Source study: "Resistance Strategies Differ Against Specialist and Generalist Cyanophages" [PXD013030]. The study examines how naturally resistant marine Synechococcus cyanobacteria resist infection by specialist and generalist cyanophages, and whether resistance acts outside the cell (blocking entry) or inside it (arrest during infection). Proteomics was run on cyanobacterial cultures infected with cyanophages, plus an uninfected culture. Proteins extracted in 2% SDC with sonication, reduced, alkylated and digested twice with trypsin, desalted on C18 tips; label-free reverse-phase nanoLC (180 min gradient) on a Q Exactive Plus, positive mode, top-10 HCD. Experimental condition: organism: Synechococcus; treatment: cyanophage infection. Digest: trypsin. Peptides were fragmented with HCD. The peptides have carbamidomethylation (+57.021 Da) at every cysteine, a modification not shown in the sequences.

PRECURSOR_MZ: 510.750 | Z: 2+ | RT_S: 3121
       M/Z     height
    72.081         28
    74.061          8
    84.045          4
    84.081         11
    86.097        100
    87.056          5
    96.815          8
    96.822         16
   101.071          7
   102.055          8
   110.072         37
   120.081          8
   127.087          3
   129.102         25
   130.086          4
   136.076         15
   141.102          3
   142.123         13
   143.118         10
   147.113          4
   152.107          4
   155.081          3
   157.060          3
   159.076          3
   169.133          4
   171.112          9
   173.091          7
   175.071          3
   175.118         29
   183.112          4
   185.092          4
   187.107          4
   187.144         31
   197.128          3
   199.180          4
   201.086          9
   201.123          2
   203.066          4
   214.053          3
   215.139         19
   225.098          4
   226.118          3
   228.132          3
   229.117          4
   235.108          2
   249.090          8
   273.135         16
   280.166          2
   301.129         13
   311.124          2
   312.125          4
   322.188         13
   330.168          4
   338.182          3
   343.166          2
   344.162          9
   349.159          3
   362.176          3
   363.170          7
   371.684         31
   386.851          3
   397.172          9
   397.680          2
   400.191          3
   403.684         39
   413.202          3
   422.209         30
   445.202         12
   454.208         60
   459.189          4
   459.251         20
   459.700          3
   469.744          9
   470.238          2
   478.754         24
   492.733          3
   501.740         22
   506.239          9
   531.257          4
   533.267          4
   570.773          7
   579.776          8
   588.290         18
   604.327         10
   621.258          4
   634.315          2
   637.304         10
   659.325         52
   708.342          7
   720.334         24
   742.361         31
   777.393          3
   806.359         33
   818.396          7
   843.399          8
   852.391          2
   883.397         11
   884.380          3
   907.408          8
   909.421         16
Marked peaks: 175.118 y1, 322.188 y2, 459.251 y3, 588.290 y4, 659.325 y5, 330.168 y5 2+, 806.359 y6, 403.684 y6 2+, 907.408 y7, 454.208 y7 2+, 215.139 b2, 362.176 b3, 742.361 y6-CH4SO, 371.684 y6-CH4SO 2+, 422.209 y7-CH4SO 2+, 445.202 y7-H2O 2+, 197.128 b2-H2O, 344.162 b3-H2O, 187.144 a2, 478.754 prec-CH4SO 2+, 501.740 prec-H2O 2+, 173.091 internal AE-CO, 201.086 internal AE, 249.090 internal TM(+15.99), 74.061 immonium T, 84.045 immonium E-H2O, 86.097 immonium L/I, 102.055 immonium E, 110.072 immonium H, 120.081 immonium F
Interpretation: LTM(+15.99)AEHFR (99%)
Modified residues: oxidation on M3
Theoretical neutral mass: 1019.4859 Da
Explained intensity: 60%
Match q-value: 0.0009
Measured neutral mass: 1019.485 Da
Cleavage: one end was not made by the enzyme